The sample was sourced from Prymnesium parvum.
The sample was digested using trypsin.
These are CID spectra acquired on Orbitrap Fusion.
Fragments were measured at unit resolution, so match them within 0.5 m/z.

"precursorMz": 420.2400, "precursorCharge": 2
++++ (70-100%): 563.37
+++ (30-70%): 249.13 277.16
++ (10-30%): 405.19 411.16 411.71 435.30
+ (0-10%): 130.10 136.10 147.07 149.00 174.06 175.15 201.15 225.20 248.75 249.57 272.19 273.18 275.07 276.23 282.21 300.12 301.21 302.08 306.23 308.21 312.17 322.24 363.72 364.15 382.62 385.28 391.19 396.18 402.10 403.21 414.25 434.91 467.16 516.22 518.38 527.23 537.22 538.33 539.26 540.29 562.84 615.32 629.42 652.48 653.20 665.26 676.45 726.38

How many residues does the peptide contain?
7 residues.

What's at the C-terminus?
Arginine [R].

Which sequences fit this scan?
YLGALFR [0.95]

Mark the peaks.
y1 175.15, a2 249.13, b2 277.16, y5++ 282.21, y2 322.24, b4 405.19, precursor-H2O++ 411.16, y3 435.30, b5 518.38, y5 563.37, y6 676.45

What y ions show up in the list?
y1, y2, y3, y5 and y6.